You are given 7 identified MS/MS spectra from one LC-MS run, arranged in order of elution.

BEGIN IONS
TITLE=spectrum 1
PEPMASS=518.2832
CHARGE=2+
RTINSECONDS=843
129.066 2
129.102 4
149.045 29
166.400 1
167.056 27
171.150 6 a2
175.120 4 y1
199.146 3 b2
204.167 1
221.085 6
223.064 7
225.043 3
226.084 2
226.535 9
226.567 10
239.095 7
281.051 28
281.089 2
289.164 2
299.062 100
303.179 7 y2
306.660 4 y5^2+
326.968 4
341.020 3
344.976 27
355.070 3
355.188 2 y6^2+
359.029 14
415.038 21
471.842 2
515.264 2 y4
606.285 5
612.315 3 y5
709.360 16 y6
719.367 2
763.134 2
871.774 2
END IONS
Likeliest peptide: VVQPPPDQR
ID confidence: 0.90
Precursor mass error: +0.9 ppm | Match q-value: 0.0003 | From protein: Fe2OG dioxygenase domain-containing protein (FOMPIDRAFT_1119271, S8FUY4) | Location: 273-281 | Precursor neutral mass: 1034.552 Da | Residues the ladder does not order: P6-D7

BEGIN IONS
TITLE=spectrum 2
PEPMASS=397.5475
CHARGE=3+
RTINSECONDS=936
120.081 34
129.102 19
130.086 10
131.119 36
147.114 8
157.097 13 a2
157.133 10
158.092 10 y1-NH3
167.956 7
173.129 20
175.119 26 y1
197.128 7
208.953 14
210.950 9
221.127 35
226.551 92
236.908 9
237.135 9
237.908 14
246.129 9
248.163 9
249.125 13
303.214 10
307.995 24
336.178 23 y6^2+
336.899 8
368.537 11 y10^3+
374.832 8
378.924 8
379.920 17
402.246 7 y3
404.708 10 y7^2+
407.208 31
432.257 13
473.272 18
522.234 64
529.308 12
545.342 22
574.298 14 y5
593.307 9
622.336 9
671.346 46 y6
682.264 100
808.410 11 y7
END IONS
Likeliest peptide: SPVVHPGDVQR
ID confidence: 0.99
Precursor mass error: +0.3 ppm | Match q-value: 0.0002 | Precursor neutral mass: 1189.621 Da | Residues the ladder does not order: P2-V4, G7-D8, V9-Q10

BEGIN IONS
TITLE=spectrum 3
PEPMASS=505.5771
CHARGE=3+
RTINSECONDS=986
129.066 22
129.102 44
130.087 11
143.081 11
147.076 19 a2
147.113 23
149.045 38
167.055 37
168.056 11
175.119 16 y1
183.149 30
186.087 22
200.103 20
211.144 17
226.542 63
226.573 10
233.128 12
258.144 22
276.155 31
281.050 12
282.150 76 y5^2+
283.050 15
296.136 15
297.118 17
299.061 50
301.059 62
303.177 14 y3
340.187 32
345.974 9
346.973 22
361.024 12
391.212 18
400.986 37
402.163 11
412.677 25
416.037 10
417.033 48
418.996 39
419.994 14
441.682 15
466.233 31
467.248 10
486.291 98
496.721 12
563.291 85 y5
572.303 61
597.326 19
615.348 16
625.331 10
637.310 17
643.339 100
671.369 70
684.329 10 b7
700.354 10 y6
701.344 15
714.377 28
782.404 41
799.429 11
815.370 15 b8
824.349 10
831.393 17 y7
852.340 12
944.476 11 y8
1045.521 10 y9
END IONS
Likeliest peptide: SSTGHTIMHPYGAR
ID confidence: 0.99
Precursor mass error: -0.1 ppm | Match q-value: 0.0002 | From protein: Glutamate decarboxylase (FOMPIDRAFT_1056929, S8ESI2) | Location: 27-40 | Precursor neutral mass: 1513.709 Da | Residues the ladder does not order: S1-H5, P10-Y11, G12-A13
Looks chimeric with: KLDSGAAAQGQPIEK/3 at m/z 504.94, with 147.11 = y1, 276.16 = y2, 486.29 = y4, 572.30 = b6, 643.34 = b7, 671.37 = y6, 714.38 = b8, 799.43 = y7

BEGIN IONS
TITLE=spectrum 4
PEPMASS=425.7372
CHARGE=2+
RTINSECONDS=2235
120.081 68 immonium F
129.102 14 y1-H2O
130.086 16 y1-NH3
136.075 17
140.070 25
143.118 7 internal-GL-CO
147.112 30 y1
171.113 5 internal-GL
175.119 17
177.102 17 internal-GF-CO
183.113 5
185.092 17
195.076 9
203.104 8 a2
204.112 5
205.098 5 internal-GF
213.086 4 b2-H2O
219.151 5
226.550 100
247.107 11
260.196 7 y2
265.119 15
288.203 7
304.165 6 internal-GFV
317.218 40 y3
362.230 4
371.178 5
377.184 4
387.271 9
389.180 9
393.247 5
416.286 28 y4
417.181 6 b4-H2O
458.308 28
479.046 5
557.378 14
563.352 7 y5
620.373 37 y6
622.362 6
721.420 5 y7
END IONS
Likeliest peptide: ETGFVGLK
ID confidence: 0.99
Precursor mass error: +0.3 ppm | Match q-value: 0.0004 | From protein: ubiquitinyl hydrolase 1 (FOMPIDRAFT_1021193, S8G7M1) | Location: 197-204 | Precursor neutral mass: 849.460 Da | Residues the ladder does not order: none

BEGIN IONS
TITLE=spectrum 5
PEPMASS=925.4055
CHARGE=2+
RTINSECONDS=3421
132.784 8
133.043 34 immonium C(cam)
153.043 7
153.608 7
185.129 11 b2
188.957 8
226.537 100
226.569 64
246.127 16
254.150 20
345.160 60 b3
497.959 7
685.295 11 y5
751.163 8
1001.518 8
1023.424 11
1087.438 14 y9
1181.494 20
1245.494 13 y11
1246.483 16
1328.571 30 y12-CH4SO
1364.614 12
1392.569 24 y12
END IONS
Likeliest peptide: IAC[Carbamidomethyl]IFGTGC[Carbamidomethyl]NAAYM[Oxidation]ER
ID confidence: 0.90
Precursor mass error: +0.4 ppm | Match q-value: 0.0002 | Precursor neutral mass: 1848.796 Da | Residues the ladder does not order: I1-A2, G6-T7, G8-A11, A12-R16

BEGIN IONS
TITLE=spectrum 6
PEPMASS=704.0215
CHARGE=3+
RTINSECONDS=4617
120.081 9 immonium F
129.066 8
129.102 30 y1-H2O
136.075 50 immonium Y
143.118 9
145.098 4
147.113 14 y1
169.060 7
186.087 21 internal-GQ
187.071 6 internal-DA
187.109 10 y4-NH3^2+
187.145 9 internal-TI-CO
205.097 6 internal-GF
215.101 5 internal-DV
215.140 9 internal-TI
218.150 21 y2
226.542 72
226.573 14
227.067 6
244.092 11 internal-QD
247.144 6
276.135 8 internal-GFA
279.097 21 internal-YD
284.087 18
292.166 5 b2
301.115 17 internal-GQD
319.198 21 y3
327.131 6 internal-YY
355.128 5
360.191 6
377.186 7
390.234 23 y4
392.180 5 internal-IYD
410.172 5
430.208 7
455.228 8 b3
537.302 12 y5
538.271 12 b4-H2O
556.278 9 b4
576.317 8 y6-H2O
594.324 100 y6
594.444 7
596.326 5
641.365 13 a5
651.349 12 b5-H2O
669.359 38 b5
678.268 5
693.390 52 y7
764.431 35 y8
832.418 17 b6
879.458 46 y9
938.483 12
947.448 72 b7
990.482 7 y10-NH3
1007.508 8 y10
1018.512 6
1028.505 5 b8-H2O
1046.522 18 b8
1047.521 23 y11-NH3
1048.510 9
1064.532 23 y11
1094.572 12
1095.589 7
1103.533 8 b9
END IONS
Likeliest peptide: KYYTIYDVGQDAVGFATAK
ID confidence: 0.99
Precursor mass error: +0.4 ppm | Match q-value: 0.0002 | From protein: Peptidase A1 domain-containing protein (FOMPIDRAFT_1022337, S8EKF6) | Location: 398-416 | Precursor neutral mass: 2109.043 Da | Residues the ladder does not order: K1-Y2

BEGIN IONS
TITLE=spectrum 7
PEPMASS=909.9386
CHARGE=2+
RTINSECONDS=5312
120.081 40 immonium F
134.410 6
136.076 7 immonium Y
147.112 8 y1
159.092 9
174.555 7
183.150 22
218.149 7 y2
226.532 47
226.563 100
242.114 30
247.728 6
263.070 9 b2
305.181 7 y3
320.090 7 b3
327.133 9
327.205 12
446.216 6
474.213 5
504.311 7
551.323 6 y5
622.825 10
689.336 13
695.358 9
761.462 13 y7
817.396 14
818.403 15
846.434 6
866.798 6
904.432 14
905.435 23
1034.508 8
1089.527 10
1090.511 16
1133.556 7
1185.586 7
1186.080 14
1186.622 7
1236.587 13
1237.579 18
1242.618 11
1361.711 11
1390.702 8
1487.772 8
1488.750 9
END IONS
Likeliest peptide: DM[Oxidation]GVQNSYFPIFVSAK
ID confidence: 0.90
Precursor mass error: -1.7 ppm | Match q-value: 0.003 | From protein: proline--tRNA ligase (FOMPIDRAFT_1128514, S8DXT1) | Location: 268-283 | Precursor neutral mass: 1817.863 Da | Residues the ladder does not order: D1-M2, V4-F9, P10-I11, F12-V13

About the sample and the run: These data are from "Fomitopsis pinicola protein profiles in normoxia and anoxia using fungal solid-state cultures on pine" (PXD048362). The sample material stems from Fomitopsis pinicola. Protease: trypsin. Source instrument: Orbitrap Exploris 480.